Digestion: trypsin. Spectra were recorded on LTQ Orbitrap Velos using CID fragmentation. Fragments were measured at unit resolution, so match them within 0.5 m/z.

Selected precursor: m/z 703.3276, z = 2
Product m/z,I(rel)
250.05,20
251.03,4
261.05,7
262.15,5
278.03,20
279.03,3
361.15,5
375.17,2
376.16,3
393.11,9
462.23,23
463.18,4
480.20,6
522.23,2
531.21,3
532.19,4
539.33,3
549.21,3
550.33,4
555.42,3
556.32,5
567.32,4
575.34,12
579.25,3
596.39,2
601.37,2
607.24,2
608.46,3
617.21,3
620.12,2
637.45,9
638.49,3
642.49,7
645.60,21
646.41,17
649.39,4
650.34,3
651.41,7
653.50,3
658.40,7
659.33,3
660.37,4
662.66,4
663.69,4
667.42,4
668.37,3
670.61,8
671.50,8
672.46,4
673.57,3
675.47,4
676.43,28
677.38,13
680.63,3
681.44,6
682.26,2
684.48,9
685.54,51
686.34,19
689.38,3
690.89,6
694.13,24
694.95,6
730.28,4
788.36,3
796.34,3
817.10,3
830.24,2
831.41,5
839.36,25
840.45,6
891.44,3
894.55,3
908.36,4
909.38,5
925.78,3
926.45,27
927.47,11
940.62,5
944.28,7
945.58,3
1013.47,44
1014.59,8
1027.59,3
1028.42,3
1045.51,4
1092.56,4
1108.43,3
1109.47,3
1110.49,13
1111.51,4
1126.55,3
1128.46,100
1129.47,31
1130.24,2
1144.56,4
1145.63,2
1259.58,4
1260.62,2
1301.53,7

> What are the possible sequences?
NYDSSYTLTVDK
Chance of being right: 99%
Other candidates: none

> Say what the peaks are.
262.15 y2, 361.15 y3, 462.23 y4, 575.34 y5, 676.43 y6, 839.36 y7, 926.45 y8, 1013.47 y9, 1128.46 y10, 278.03 b2, 393.11 b3, 480.20 b4, 567.32 b5, 730.28 b6, 831.41 b7, 944.28 b8, 1045.51 b9, 1144.56 b10, 1259.58 b11, 658.40 y6-H2O, 909.38 y8-NH3, 1110.49 y10-H2O, 637.45 y11-H2O^2+, 261.05 b2-NH3, 375.17 b3-H2O, 376.16 b3-NH3, 549.21 b5-H2O, 1028.42 b9-NH3, 1126.55 b10-H2O, 250.05 a2, 694.13 precursor-H2O^2+, 677.38 y6 isotope, 840.45 y7 isotope, 927.47 y8 isotope, 1014.59 y9 isotope, 1129.47 y10 isotope, 1145.63 b10 isotope, 1260.62 b11 isotope